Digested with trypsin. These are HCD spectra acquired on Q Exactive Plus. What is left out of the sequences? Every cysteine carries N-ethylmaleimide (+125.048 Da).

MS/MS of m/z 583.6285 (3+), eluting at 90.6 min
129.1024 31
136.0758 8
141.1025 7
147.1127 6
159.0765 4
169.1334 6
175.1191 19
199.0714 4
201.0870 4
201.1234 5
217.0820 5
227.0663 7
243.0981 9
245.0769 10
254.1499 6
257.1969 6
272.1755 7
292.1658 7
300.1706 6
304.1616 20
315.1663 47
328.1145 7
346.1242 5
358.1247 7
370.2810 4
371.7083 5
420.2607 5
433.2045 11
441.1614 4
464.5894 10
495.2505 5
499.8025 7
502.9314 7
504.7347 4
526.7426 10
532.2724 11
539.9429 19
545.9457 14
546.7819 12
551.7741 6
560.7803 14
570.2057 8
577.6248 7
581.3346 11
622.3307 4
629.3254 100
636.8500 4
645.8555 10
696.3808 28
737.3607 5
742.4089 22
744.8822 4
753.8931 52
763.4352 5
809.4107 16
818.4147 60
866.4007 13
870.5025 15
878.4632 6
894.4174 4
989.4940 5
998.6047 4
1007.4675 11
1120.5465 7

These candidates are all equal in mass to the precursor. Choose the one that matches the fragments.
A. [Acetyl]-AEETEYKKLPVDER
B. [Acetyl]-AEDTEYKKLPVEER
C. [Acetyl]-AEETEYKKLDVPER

Answer: B, [Acetyl]-AEDTEYKKLPVEER.

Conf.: 0.99
Fragment ions: 175.1191 is y1 | 304.1616 is y2 | 433.2045 is y3 | 532.2724 is y4 | 629.3254 is y5 | 315.1663 is y5^2 | 742.4089 is y6 | 371.7083 is y6^2 | 870.5025 is y7 | 998.6047 is y8 | 499.8025 is y8^2 | 581.3346 is y9^2 | 645.8555 is y10^2 | 696.3808 is y11^2 | 464.5894 is y11^3 | 753.8931 is y12^2 | 502.9314 is y12^3 | 818.4147 is y13^2 | 545.9457 is y13^3 | 243.0981 is b2 | 358.1247 is b3 | 1007.4675 is b8 | 1120.5465 is b9 | 560.7803 is b9^2 | 636.8500 is y10-H2O^2 | 744.8822 is y12-H2O^2 | 809.4107 is y13-H2O^2 | 441.1614 is b4-H2O | 570.2057 is b5-H2O | 551.7741 is b9-H2O^2 | 577.6248 is p-H2O^3 | 199.0714 is DT-H2O internal | 217.0820 is DT internal | 227.0663 is ED-H2O internal | 245.0769 is ED internal | 257.1969 is KK internal | 292.1658 is YK internal | 328.1145 is EDT-H2O internal | 346.1242 is EDT internal | 370.2810 is KKL internal | 420.2607 is YKK internal | 136.0758 is Imm-Y